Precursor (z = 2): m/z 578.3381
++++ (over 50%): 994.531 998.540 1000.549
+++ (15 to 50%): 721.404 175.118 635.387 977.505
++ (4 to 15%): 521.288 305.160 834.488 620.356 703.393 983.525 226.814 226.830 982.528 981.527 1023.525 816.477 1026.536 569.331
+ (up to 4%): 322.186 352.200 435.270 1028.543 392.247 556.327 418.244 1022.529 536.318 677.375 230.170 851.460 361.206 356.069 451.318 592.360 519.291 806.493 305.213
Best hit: [TMTpro]-SEVTLFR (very strong)
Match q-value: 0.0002 | Source protein: ABC-type transport system involved in gliding motility (gldG, Q6MP41) | Location: 356-362 | Order taken from the database: none
Fragment ions: 721.404 = b_4; 175.118 = y_1; 635.387 = y_5; 521.288 = b_2; 305.160 = y_2-NH3; 834.488 = b_5; 620.356 = b_3; 703.393 = b_4-H2O; 816.477 = b_5-H2O; 569.331 = prec-H2O 2+; 322.186 = y_2; 435.270 = y_3; 392.247 = b_1; 418.244 = y_3-NH3; 536.318 = y_4; 592.360 = a_3; 519.291 = y_4-NH3; 806.493 = a_5; 305.213 = intact tag

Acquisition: Derived from Bdellovibrio bacteriovorus HD100. Digestion was done with trypsin. Measurements were performed with Orbitrap Fusion Lumos as the instrument.